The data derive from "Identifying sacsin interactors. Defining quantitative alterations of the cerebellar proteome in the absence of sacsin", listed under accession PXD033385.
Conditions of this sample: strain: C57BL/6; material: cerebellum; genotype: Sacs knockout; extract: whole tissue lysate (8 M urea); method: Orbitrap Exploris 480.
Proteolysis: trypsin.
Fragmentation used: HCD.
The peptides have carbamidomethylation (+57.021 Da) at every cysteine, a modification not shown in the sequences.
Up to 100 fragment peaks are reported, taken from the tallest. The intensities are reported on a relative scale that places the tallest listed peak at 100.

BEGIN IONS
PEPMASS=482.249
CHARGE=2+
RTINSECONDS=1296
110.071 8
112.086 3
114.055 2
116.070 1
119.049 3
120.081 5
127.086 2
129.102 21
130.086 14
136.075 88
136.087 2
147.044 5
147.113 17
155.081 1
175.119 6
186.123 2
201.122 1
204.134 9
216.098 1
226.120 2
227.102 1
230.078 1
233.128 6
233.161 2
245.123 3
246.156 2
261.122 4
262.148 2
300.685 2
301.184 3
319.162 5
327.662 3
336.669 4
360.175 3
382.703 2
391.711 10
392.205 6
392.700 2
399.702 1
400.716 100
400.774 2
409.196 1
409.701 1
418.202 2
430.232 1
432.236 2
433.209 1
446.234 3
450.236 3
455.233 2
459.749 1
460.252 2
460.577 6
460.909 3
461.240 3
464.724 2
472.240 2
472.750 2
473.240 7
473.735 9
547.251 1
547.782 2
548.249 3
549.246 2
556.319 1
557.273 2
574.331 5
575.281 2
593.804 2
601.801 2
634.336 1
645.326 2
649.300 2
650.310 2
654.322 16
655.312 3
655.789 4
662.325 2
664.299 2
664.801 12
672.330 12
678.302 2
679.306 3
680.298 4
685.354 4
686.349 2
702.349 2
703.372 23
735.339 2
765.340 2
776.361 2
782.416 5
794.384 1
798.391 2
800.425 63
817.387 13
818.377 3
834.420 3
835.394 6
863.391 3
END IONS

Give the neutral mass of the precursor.
The neutral mass is 962.483 Da, from (m/z − 1.00728) × 2.

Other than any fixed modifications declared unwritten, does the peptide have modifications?
No modification to report.

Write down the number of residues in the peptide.
Its length is 8 residues.

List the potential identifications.
YPERVGDK - 99%

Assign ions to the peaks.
{"imm. R-NH3": 112.09, "y1-H2O": 129.10, "y1-NH3": 130.09, "imm. Y": 136.08, "y1": 147.11, "internal PE": 227.10, "a2": 233.13, "b2": 261.12, "y3": 319.16, "y7-H2O^2+": 391.71, "y7-NH3^2+": 392.21, "y7^2+": 400.72, "b7^2+": 409.20, "b7^2+ isotope": 409.70, "precursor-H2O^2+": 473.24, "precursor-NH3^2+": 473.74, "y5-H2O": 556.32, "y5": 574.33, "b5": 645.33, "internal PERVGD": 654.32, "y6-H2O": 685.35, "y6-NH3": 686.35, "b6": 702.35, "y6": 703.37, "y7-H2O": 782.42, "y7": 800.43, "b7": 817.39}

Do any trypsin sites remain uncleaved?
After R4; 1 in total.